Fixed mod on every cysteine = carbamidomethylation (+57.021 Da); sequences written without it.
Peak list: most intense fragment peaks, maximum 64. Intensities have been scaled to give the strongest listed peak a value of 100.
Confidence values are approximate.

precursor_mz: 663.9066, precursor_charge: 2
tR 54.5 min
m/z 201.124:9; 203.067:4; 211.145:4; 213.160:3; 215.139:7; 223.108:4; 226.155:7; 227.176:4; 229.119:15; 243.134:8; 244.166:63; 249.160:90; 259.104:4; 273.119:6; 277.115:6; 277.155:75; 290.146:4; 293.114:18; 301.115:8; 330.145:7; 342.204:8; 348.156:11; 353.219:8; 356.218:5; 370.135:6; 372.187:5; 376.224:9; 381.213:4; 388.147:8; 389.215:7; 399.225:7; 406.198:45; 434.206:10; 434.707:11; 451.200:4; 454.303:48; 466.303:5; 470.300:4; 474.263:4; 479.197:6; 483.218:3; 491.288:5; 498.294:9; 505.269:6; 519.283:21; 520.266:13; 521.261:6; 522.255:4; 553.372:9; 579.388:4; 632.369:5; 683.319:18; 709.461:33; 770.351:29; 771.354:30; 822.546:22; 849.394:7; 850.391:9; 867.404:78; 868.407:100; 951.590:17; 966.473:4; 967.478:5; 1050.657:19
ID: YLVELGVVPIPK
Confidence: 99%
Could also be: -
Mods: none; Calculated monoisotopic mass: 1325.7959 Da; Error: +2.1 ppm; Intensity explained: 41%; Bond coverage: 7 of 11; Source protein: Aldo-keto reductase AKR2E4-like (LOC113514035, A0ABM3N0R4); Location: 273-284
What each peak is: {"a2": 249.16, "b2": 277.16, "y2": 244.17, "y4": 454.30, "y7": 709.46, "y8": 822.55, "y10": 1050.66, "y9": 951.59, "y5": 553.37, "b3": 376.22, "int LVE": 342.20, "int GVVP": 353.22, "y2-18": 226.16, "int VELG": 399.23, "b4": 505.27}

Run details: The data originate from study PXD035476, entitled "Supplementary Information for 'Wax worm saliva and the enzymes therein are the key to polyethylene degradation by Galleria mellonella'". Species sampled: Galleria mellonella. Saliva diluted in Tris-Cl/NaCl/DTT/glycerol buffer; tryptic peptides separated on Easy-nLC 1000 with PepMap C18 (15 cm), 60 min gradient; Q Exactive HF, data-dependent top-15 HCD, positive mode; Sequest/Proteome Discoverer search. Experimental condition: material: saliva; time: larva; medium: beeswax. Proteolytic enzyme: trypsin. The mass spectrometer was Q Exactive HF.